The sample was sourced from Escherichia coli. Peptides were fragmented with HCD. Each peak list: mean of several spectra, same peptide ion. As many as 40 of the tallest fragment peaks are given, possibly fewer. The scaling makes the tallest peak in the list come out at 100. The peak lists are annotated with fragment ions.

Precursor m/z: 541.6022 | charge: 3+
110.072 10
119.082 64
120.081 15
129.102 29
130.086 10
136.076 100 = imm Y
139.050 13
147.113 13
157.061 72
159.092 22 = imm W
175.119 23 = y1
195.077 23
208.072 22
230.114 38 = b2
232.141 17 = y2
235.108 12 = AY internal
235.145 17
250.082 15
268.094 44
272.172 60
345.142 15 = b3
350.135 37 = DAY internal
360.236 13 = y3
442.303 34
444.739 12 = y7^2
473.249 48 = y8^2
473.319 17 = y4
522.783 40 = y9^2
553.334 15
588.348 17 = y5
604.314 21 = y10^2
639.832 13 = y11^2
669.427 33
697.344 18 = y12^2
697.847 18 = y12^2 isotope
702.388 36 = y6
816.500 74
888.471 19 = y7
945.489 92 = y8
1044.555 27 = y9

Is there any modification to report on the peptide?
Nope.

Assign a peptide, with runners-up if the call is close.
TQDAYVGWNDIKGR, 99%